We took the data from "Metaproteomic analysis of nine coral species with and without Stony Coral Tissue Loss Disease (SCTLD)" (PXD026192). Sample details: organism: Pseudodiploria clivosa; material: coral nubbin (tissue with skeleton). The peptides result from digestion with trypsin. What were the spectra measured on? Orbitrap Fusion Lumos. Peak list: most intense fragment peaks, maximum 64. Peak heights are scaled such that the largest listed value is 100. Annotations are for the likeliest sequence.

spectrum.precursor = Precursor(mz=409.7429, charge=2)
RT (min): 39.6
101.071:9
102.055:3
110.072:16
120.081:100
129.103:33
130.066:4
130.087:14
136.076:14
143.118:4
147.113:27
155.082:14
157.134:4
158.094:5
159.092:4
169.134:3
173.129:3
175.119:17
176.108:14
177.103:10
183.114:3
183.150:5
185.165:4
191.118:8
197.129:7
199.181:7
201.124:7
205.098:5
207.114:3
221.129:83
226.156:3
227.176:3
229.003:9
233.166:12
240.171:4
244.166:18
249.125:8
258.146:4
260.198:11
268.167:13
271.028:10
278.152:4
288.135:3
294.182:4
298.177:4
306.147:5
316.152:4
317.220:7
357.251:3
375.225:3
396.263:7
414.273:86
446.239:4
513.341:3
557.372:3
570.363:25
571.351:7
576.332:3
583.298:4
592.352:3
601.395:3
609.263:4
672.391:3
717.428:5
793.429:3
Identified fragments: 147.11 = y1, 260.20 = y2, 317.22 = y3, 414.27 = y4, 513.34 = y5, 570.36 = y6, 717.43 = y7, 249.13 = b2, 306.15 = b3, 129.10 = y1-H2O, 130.09 = y1-NH3, 396.26 = y4-H2O, 288.14 = b3-H2O, 221.13 = a2, 278.15 = a3, 155.08 = internal PG, 169.13 = internal VP-CO, 177.10 = internal FG-CO, 197.13 = internal VP, 205.10 = internal FG, 268.17 = internal PGL, 120.08 = imm(F)
Call: TFGVPGLK
Confidence in the match: 99%
Mods: none | Formula: C39H63N9O10 | Mass error: +1.8 ppm | Explained intensity: 65% | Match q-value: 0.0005 | Precursor neutral mass: 817.471 Da | Residues whose order the peaks leave open: none